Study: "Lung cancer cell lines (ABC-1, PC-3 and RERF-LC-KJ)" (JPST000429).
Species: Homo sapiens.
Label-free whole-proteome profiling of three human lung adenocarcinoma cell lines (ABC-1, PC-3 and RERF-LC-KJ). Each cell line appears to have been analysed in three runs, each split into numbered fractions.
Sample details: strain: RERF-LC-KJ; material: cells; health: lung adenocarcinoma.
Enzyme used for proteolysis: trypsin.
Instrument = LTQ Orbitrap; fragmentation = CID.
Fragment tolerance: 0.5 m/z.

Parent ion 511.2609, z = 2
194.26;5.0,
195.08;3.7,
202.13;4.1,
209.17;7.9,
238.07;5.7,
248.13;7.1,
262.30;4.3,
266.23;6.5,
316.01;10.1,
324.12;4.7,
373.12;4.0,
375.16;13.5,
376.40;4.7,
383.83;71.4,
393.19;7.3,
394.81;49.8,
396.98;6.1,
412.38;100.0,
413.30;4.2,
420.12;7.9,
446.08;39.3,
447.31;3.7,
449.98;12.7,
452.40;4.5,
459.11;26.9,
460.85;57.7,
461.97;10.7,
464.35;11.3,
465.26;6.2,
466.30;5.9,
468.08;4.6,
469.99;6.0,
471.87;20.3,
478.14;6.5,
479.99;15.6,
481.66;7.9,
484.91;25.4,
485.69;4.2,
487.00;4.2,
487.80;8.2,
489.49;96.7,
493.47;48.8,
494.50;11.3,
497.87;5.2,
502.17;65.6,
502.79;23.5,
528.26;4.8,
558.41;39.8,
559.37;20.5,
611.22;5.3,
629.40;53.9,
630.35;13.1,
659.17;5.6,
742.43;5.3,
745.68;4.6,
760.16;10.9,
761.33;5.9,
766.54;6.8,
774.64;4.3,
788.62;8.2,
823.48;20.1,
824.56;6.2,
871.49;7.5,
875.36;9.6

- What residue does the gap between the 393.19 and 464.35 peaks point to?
  The gap comes to 71.16. The residue that fits is alanine (A), residue mass 71.04.

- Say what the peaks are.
  262.30	y2 +DK
558.41	y5 +PAQ
629.40	y6 +A
766.54	y7 +H
383.83	y7++
823.48	y8 +G
412.38	y8++
460.85	y9++ +P
393.19	b4
464.35	b5 +A
875.36	b9
238.07	b3-H2O
375.16	b4-H2O
742.43	b8-H2O
502.17	precursor-H2O++
630.35	y6 M+1
824.56	y8 M+1

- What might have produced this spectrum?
  - TPGHAPAQDK - 0.99